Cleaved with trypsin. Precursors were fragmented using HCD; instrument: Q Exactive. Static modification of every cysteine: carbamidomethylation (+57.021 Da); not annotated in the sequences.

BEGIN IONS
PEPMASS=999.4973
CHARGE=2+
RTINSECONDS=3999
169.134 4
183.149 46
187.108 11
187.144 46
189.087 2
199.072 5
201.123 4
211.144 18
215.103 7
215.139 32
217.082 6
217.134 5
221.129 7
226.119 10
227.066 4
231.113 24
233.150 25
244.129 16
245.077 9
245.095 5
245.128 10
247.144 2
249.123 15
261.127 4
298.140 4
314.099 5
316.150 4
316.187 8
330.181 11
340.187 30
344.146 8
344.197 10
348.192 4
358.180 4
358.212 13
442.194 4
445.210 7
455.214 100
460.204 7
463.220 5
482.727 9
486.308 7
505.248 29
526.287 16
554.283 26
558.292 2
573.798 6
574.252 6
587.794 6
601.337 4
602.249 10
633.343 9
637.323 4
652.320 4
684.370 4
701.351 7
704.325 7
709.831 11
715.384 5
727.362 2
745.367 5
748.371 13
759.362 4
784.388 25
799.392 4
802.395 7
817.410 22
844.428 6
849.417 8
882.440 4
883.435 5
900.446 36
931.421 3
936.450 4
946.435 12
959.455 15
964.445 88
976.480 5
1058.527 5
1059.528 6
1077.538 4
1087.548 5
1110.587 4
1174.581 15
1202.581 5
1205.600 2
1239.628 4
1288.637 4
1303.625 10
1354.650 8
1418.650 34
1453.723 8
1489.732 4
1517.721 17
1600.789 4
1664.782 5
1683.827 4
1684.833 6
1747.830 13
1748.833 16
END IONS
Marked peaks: y2 233.150; b2 217.082; b4 460.204; b6 704.325; b7 817.410; b8 964.445; b8^2+ 482.727; b10 1174.581; b10^2+ 587.794; b11 1303.625; b11^2+ 652.320; b12 1418.650; b12^2+ 709.831; b13 1517.721; b13^2+ 759.362; b14 1664.782; y2-H2O 215.139; y3-H2O 316.187; b2-H2O 199.072; b3-H2O 314.099; b4-H2O 442.194; b7-H2O 799.392; b8-CH4SO 900.446; b8-H2O 946.435; b10-CH4SO 1110.587; b11-CH4SO 1239.628; b12-CH4SO 1354.650; b13-CH4SO 1453.723; b14-CH4SO 1600.789; b15-H2O 1747.830; a2 189.087; a8 936.450; a13 1489.732; internal VFT-H2O 330.181; internal PIE 340.187; internal EDV 344.146; internal VFT 348.192; internal LM[Oxidation]P 358.180; internal PFL 358.212; internal PIED 455.214; internal DVFT 463.220; internal KPFL 486.308; internal PFLM[Oxidation] 505.248; internal PIEDV 554.283; internal PIEDVF 701.351; internal PFLM[Oxidation]PI 715.384; b15-H2O iso1 1748.833
Peptide: DTDKPFLM[Oxidation]PIEDVFTIT
Assignment confidence: high, 99%
Other candidates: n/a
PTMs: oxidation on M8 | Calculated monoisotopic mass: 1996.9703 Da | Precursor error: +4.9 ppm | Share of listed intensity explained: 59% | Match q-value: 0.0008 | Source protein: Elongation factor Tu (tufA, F4LRF2) | Species: Tepidanaerobacter acetatoxydans | Termini: one end was not made by the enzyme | Stretches of unproven order: D1-T2, D3-K4, P5-F6, P9-I10, I16-T17